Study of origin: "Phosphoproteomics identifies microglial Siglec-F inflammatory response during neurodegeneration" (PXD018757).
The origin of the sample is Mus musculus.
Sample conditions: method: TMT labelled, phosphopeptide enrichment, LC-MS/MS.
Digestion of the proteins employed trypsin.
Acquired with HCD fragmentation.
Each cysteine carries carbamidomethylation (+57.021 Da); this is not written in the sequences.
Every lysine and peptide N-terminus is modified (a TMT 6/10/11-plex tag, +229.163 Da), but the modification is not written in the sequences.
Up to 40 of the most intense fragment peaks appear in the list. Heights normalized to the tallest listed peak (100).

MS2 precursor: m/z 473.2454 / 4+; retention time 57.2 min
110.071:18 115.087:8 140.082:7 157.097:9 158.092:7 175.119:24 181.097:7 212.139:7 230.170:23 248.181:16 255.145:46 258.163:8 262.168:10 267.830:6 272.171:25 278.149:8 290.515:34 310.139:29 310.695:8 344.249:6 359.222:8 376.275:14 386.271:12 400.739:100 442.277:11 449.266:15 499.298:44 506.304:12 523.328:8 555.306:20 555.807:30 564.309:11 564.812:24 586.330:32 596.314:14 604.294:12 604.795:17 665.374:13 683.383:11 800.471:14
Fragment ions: 110.071 = immonium H; 158.092 = y1-NH3; 175.119 = y1; 230.170 = cleaved tag; 255.145 = y2-NH3; 262.168 = b2++; 272.171 = y2; 310.139 = PPD internal; 310.695 = b3++; 359.222 = b4++; 386.271 = b1; 400.739 = b5-H3PO4++; 442.277 = y4; 449.266 = b6-H3PO4++; 499.298 = y5; 506.304 = b2-NH3; 523.328 = b2; 555.306 = b8-H3PO4++; 586.330 = y6; 604.294 = b8++; 604.795 = b8++ 13C; 665.374 = y7-H2O; 683.383 = y7; 800.471 = b5-H3PO4
What it could be:
  RHPPT[Phospho]PPDPSGGLPR, 0.99
Formula: C77[13C]4H130N24[15N]O25P; Precursor error: +0.7 ppm; Matched intensity: 71%; Bond coverage: 10 of 14; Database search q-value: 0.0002; Protein: Gamma-aminobutyric acid type B receptor subunit 1 (Gabbr1, Q9WV18); Organism: Mus musculus; Order taken from the database: T5-D8, G12-L13